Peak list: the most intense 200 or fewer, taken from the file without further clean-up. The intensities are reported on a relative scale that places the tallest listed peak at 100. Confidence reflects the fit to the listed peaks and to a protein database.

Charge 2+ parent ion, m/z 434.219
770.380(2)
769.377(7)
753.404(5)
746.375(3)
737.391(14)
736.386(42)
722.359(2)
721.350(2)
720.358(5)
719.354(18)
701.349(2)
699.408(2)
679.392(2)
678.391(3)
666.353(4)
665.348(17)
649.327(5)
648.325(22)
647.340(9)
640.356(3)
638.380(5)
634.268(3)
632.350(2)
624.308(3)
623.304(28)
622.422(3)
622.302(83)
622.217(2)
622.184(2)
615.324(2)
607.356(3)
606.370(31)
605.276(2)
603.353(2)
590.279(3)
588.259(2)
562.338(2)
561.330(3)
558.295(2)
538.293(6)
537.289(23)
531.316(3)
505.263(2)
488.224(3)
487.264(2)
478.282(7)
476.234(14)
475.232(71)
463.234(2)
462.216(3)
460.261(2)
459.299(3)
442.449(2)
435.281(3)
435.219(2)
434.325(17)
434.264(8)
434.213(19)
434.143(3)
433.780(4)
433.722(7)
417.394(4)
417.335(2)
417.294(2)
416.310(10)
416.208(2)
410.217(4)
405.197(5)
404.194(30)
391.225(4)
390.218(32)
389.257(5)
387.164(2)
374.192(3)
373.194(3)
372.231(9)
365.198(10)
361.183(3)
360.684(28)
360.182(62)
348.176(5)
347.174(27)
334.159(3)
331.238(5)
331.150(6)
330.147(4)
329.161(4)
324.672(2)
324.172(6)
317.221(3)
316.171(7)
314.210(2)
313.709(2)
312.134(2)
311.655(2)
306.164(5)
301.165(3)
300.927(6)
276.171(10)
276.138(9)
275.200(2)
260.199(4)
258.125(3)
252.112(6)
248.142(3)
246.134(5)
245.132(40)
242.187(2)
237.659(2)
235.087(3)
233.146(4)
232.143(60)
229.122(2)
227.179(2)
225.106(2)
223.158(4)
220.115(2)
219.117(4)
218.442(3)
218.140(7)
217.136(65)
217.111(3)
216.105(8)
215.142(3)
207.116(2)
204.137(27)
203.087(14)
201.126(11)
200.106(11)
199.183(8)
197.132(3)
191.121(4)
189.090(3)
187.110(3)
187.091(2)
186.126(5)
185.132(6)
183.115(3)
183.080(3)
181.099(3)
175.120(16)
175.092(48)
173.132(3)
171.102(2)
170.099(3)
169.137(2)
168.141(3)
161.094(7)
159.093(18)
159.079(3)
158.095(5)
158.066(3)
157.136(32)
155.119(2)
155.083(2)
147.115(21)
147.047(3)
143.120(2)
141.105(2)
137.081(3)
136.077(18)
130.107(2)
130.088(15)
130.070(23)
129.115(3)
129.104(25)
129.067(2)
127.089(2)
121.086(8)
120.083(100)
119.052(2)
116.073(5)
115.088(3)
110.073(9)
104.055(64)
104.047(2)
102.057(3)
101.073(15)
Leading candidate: MAQFWGK (near certain)
Modified residues: none; Formula: C41H58N10O9S; Monoisotopic mass: 866.4109 Da; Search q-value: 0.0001; Precursor neutral mass: 866.423 Da; Order not fixed by the main ion series: none
Peak assignments: immonium Q (101.073), immonium M (104.055), immonium F (120.083), immonium F M+1 (121.086), y1-H2O (129.104), y1-NH3 (130.088), y1 (147.115), immonium W (159.093), a2 (175.092), y2-H2O (186.126), y2-NH3 (187.110), b2 (203.087), y2 (204.137), b3 (331.150), int. AQF (347.174), int. AQF M+1 (348.176), y6-NH3(2+) (360.182), y6-NH3(2+) M+1 (360.684), y6-NH3(2+) M+2 (361.183), y3-NH3 (373.194), y3 (390.218), y3 M+1 (391.225), int. QFW (462.216), y4 (537.289), y4 M+1 (538.293), y5-NH3 (648.325), y5-NH3 M+1 (649.327), y5 (665.348), y5 M+1 (666.353), y6-NH3 (719.354), y6-NH3 M+1 (720.358), y6 (736.386), y6 M+1 (737.391)

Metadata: Recorded for this sample: material: bacterial cells; medium: meat simulation medium; time: exponential growth phase. Digestion protease: trypsin. Fragmentation: HCD; instrument: Q Exactive HF-X.